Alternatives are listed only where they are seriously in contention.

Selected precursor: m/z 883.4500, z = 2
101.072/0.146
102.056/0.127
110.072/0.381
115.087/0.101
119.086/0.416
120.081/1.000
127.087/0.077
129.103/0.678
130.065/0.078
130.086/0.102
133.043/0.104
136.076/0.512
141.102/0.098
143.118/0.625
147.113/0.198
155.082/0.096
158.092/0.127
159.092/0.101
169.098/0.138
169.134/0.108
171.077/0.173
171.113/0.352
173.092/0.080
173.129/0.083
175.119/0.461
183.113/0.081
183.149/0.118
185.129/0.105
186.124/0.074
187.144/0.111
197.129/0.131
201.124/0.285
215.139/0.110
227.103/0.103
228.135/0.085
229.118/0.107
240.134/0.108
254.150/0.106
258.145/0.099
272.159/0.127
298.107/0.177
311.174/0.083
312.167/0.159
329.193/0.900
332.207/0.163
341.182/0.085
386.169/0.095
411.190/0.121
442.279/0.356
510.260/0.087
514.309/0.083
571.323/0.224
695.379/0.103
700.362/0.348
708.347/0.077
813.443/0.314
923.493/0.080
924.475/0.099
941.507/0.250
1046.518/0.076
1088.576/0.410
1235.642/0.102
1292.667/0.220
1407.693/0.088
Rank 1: GITSDGFFQLEELPGR (probable)
Elemental formula: C79H120N20O26; Precursor mass error: +9.7 ppm; Share of listed intensity explained: 56%; Bond coverage: 13 of 15; Organism: Homo sapiens; Precursor neutral mass: 1764.885 Da
Annotated peaks:
| m/z | ion |
|---|---|
| 101.072 | immonium Q |
| 102.056 | immonium E |
| 120.081 | immonium F |
| 127.087 | PG-CO internal |
| 143.118 | a2 |
| 155.082 | PG internal |
| 158.092 | y1-NH3 |
| 171.113 | b2 |
| 175.119 | y1 |
| 187.144 | IT-CO internal |
| 197.129 | IT-H2O internal |
| 215.139 | IT internal |
| 254.150 | b3-H2O |
| 272.159 | b3 |
| 312.167 | y3-NH3 |
| 329.193 | y3 |
| 341.182 | b4-H2O |
| 442.279 | y4 |
| 571.323 | y5 |
| 700.362 | y6 |
| 813.443 | y7 |
| 923.493 | y8-H2O |
| 924.475 | y8-NH3 |
| 941.507 | y8 |
| 1088.576 | y9 |
| 1235.642 | y10 |
| 1292.667 | y11 |
| 1407.693 | y12 |

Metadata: Sample origin: Homo sapiens. Recorded for this sample: material: peripheral blood mononuclear cells; treatment: inflammatory stimulation plus dexamethasone; extract: cytoplasmic proteins. Frag. method: HCD.